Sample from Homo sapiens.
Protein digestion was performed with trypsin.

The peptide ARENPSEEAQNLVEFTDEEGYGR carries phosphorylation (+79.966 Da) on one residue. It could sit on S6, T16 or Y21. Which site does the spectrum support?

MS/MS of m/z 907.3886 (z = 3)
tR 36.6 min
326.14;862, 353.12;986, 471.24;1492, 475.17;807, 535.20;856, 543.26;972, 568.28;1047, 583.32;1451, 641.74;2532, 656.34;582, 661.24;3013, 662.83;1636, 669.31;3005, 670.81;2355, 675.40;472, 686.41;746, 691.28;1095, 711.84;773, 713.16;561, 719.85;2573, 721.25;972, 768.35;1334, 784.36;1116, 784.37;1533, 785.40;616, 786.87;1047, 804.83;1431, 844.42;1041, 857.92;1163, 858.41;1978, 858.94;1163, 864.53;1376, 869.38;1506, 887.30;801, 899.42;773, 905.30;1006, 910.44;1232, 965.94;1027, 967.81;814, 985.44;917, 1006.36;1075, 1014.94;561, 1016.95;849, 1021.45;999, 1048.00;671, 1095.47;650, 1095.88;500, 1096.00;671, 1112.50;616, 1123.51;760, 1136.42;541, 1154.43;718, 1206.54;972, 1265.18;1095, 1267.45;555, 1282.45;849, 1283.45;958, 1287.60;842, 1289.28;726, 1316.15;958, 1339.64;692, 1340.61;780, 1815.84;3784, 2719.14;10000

The site that agrees with y5 at 661.24, b17^2 at 965.94 and b16 at 1815.84 is Y21 and not T16. Compatible with y5 at 661.24, b13^2 at 719.85 and b16 at 1815.84: Y21. Not compatible: S6. The location is Y21: ARENPSEEAQNLVEFTDEEGY(ph)GR.

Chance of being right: 99%
Annotated peaks:
- y3, 475.17
- y5, 661.24
- y7, 905.30
- y8, 1006.36
- y10, 1282.45
- y10^2, 641.74
- y11^2, 691.28
- y13^2, 804.83
- b5, 568.28
- b7, 784.36
- b10, 1112.50
- b12, 1339.64
- b13^2, 719.85
- b14^2, 784.37
- b15^2, 857.92
- b16, 1815.84
- b17^2, 965.94
- b20^2, 1123.51
- y7-H2O, 887.30
- b10-NH3, 1095.47
- b16-H2O^2, 899.42
- b18-H2O^2, 1021.45
- y10 iso1, 1283.45